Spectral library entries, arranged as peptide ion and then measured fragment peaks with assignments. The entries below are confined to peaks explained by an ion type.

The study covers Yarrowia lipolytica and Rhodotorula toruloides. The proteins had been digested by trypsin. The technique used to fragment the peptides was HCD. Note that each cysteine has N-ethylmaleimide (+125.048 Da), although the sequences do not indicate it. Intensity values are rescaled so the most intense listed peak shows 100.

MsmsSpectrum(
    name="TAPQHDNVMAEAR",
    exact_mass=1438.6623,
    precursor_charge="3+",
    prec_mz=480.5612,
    m_z=[110.071, 145.097, 173.092, 175.119, 226.119, 246.157, 253.094, 289.143, 375.201, 423.202, 446.238, 478.205, 521.743, 576.767, 577.277, 585.773, 592.250, 625.294, 625.787, 634.300, 669.819, 676.349, 691.321, 764.335, 790.394, 863.405, 905.421, 1042.479],
    i=[10, 71, 25, 5, 14, 22, 5, 4, 7, 10, 41, 6, 37, 9, 49, 5, 11, 8, 9, 100, 9, 8, 15, 7, 13, 6, 21, 34],
    assignment=["imm H", "a2", "b2", "y1", "int PQ", "y2", "int HD", "y5^2", "y3", "b8-H2O^2", "y4", "int PQHD", "y9^2", "y10-H2O^2", "y5", "y10^2", "int PQHDN", "y11-H2O^2", "y11-NH3^2", "y11^2", "y12^2", "y6", "int PQHDNV", "b7", "y7", "b8", "y8", "y9"]
)
Confidence in the match: 99%

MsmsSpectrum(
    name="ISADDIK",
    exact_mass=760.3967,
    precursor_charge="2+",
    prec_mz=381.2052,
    m_z=[129.101, 130.085, 131.080, 147.112, 159.075, 173.127, 183.112, 201.122, 242.186, 260.196, 274.102, 302.097, 375.223, 387.187, 389.129, 474.219, 484.204, 490.250, 502.212, 561.288, 630.308, 648.320],
    i=[20, 17, 6, 51, 10, 19, 4, 13, 4, 45, 6, 16, 11, 4, 40, 10, 3, 8, 8, 25, 4, 100],
    assignment=["y1-H2O", "y1-NH3", "int SA-CO", "y1", "int SA", "a2", "b2-H2O", "b2", "y2-H2O", "y2", "int SAD", "int ADD", "y3", "b4", "int SADD", "a5", "b5-H2O", "y4", "b5", "y5", "y6-H2O", "y6"]
)
Confidence in the match: 99%

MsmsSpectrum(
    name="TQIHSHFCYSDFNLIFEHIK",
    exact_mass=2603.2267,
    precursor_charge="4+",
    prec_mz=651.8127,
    m_z=[110.070, 120.080, 136.075, 147.112, 230.112, 337.186, 393.727, 397.255, 414.177, 526.297, 527.263, 621.770, 665.285, 673.365, 713.793, 722.799, 786.448, 792.381, 796.334, 844.349, 853.355, 899.534, 909.898],
    i=[7, 29, 6, 9, 15, 6, 8, 12, 12, 10, 9, 6, 7, 99, 11, 100, 47, 7, 36, 8, 90, 14, 28],
    assignment=["imm H", "imm F", "imm Y", "y1", "b2", "y5^2", "y6^2", "y3", "int FEH", "y4", "int IFEH", "b9^2", "b10^2", "y5", "b11-H2O^2", "b11^2", "y6", "y18^3", "b12^2", "b13-H2O^2", "b13^2", "y7", "b14^2"]
)
Confidence in the match: 99%

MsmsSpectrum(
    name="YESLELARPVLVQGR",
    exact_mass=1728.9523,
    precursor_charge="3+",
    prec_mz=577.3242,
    m_z=[136.075, 175.119, 265.118, 293.113, 554.853, 619.372, 675.912, 719.431, 768.474, 774.946, 783.951],
    i=[25, 5, 16, 12, 11, 21, 13, 100, 5, 9, 23],
    assignment=["imm Y", "y1", "a2", "b2", "y10^2", "y11^2", "y12^2", "y13^2", "y7", "y14-H2O^2", "y14^2"]
)
Confidence in the match: 99%

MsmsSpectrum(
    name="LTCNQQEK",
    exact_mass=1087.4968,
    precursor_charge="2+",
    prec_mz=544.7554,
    m_z=[129.102, 147.113, 187.144, 215.139, 437.689, 488.216, 535.750, 646.318, 874.376, 975.425],
    i=[18, 6, 35, 20, 12, 13, 13, 26, 100, 63],
    assignment=["y1-H2O", "y1", "a2", "b2", "y6^2", "y7^2", "precursor-H2O^2", "y5", "y6", "y7"]
)
Confidence in the match: 95%

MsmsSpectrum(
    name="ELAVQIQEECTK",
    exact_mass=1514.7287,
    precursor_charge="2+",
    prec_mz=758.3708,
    m_z=[143.116, 171.112, 215.137, 225.122, 228.132, 242.147, 243.132, 248.159, 296.159, 299.170, 314.170, 385.243, 395.228, 412.253, 413.239, 476.216, 523.289, 541.296, 543.246, 552.255, 601.787, 605.260, 636.372, 716.288, 734.302, 844.347, 845.337, 862.361, 975.444, 1085.493, 1086.476, 1103.503, 1202.574, 1273.611],
    i=[12, 6, 55, 12, 10, 7, 40, 6, 24, 11, 49, 7, 17, 5, 10, 19, 9, 7, 12, 6, 4, 16, 7, 6, 27, 13, 21, 62, 89, 10, 47, 100, 49, 54],
    assignment=["int AV-CO", "int AV", "a2", "b2-H2O", "int VQ", "int QI", "b2", "y2", "b3-H2O", "int AVQ", "b3", "a4", "b4-H2O", "int LAVQ", "b4", "y3", "b5-H2O", "b5", "y8-H2O^2", "y8^2", "y9^2", "y4", "b6-H2O", "y5-H2O", "y5", "y6-H2O", "y6-NH3", "y6", "y7", "y8-H2O", "y8-NH3", "y8", "y9", "y10"]
)
Confidence in the match: 99%